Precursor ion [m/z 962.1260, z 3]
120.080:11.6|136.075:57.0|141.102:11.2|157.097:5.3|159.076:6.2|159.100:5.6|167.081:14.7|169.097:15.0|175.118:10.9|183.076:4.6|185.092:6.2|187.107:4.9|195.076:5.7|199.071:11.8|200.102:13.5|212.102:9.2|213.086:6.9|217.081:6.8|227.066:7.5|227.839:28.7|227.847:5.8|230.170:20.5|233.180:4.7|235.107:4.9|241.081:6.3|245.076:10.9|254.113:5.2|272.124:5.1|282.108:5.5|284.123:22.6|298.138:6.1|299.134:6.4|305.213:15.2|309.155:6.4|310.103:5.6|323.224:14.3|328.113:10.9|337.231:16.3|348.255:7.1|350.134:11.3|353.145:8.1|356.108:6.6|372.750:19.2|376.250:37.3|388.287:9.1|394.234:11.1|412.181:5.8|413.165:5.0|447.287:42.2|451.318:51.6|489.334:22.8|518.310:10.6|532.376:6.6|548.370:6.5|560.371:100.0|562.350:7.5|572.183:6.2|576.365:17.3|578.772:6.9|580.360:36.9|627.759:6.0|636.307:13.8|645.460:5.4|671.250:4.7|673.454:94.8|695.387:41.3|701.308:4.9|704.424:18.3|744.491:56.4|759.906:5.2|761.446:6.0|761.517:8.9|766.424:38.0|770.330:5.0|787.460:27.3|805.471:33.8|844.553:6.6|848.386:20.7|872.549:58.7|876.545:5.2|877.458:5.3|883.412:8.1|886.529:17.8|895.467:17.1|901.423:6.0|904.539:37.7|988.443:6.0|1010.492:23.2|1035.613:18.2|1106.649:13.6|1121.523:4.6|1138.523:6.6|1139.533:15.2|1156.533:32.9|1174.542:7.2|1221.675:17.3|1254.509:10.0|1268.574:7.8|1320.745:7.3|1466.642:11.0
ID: [TMTpro]-AALLAQYADVT[Phospho]DEEDEADEK[TMTpro]
Confidence: 99%
Modifications: a TMTpro tag on the N-terminus, phosphorylation on T11 and a TMTpro tag on K20; Elemental formula: C108[13C]14H193N24[15N]4O49P; Error: +0.1 ppm; Share of listed intensity explained: 54%; Bonds covered: 18 of 19; Source protein: Coiled-coil domain-containing protein 43 (CCDC43, Q96MW1); Species: Homo sapiens; Measured neutral mass: 2883.356 Da; Order taken from the database: T11-D12
Peak annotations:
- 560.371: b3
- 673.454: b4
- 872.549: b6
- 136.075: immonium Y
- 744.491: b5
- 451.318: y1
- 447.287: b2
- 695.387: y3
- 766.424: y4
- 376.250: b1
- 580.360: y2
- 1010.492: y6
- 1035.613: b7
- 1221.675: b9
- 895.467: y5
- 305.213: intact tag
- 1139.533: y7
- 1106.649: b8
- 200.102: int(AQ)
- 350.134: int(YAD)
- 1466.642: y10-H3PO4
- 245.076: int(DE)
- 1268.574: y8
- 562.350: y2-H2O
- 227.066: int(DE-H2O)
- 1320.745: b10
- 348.255: a1
- 217.081: int(DE-CO)
- 844.553: a6
- 532.376: a3
- 645.460: a4
- 877.458: y5-H2O
- 235.107: int(YA)
- 1121.523: y7-H2O

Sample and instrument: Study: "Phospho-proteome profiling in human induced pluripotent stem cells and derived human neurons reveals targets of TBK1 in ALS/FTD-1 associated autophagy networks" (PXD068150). Biological source: Homo sapiens. Sample details: method: TMTpro 18-plex, Orbitrap HCD MS2. For digestion, trypsin was used. Fragmentation by HCD.